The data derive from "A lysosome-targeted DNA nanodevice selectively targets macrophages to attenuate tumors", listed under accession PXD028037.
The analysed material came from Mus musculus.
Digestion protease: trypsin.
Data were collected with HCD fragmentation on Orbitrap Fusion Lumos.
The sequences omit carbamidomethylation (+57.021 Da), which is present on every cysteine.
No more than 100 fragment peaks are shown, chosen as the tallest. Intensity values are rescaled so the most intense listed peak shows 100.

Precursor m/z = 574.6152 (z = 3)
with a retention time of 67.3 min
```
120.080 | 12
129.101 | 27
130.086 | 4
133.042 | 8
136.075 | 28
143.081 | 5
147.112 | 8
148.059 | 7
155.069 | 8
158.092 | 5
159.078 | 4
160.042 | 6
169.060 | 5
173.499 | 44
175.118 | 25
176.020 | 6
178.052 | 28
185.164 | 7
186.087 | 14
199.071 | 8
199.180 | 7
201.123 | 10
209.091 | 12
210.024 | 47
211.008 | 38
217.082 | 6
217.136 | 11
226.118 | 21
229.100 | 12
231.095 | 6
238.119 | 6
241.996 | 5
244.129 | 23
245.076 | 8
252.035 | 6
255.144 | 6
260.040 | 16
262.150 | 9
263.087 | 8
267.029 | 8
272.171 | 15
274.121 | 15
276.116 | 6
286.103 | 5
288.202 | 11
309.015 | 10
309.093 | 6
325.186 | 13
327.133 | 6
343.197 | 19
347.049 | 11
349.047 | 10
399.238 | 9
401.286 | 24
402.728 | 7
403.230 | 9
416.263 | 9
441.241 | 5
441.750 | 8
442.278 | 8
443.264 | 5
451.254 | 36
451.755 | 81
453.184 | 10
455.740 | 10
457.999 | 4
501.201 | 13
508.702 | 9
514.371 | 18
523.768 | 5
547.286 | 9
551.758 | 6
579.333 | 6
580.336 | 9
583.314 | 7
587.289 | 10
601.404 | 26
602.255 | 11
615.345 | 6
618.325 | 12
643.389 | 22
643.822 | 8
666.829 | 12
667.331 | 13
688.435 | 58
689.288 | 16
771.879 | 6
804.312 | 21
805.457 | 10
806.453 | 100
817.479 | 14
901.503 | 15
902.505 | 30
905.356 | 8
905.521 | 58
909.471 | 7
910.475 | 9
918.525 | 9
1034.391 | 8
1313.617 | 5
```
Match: DRGGDTSDTESSIIIR 99%
Share of listed intensity explained: 23%
Bonds covered: 11 of 15
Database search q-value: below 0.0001
Order taken from the database: D1-D5
Matched peaks: y1 = 175.12; y2 = 288.20; y3 = 401.29; y4 = 514.37; y5 = 601.40; y6 = 688.44; y7 = 817.48; y8 = 918.53; b5 = 501.20; b6 = 602.26; b7 = 689.29; b8 = 804.31; b9 = 905.36; b9(2+) = 453.18; b10 = 1034.39; y1-NH3 = 158.09; y8-NH3 = 901.50; y8-NH3(2+) = 451.25; b10-H2O(2+) = 508.70